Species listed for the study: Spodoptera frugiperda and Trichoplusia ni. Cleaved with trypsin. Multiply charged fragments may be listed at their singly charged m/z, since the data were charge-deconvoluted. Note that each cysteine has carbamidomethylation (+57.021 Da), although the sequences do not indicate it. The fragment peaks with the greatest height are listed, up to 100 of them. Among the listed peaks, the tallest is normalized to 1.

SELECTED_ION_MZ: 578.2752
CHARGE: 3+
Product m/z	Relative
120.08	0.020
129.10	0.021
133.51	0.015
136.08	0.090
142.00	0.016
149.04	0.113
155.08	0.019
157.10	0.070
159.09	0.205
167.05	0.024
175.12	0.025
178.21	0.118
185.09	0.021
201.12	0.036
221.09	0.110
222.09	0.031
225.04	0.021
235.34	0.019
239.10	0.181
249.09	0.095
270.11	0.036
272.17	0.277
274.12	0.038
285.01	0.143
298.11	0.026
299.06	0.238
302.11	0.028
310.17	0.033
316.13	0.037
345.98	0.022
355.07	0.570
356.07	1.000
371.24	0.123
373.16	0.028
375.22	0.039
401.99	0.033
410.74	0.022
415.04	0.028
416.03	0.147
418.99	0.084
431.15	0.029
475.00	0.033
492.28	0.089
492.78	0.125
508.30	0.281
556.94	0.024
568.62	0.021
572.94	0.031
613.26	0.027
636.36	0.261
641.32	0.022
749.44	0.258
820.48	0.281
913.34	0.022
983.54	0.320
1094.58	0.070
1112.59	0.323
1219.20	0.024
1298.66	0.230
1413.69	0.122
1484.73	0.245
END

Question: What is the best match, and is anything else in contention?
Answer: M[Oxidation]TADWEYALQHVPR (99%)

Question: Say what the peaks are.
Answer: immonium Y = 136.08, immonium W = 159.09, y1 = 175.12, b2-CH4SO = 185.09, b2 = 249.09, y2 = 272.17, b3-H2O = 302.11, y5-NH3²⁺ = 310.17, int WE = 316.13, y3 = 371.24, y6²⁺ = 375.22, y7²⁺ = 410.74, int DWE = 431.15, y8²⁺ = 492.28, y4 = 508.30, y5 = 636.36, y10-NH3²⁺ = 641.32, y6 = 749.44, y7 = 820.48, b7 = 913.34, y8 = 983.54, y9-H2O = 1094.58, y9 = 1112.59, y10 = 1298.66, y11 = 1413.69, y12 = 1484.73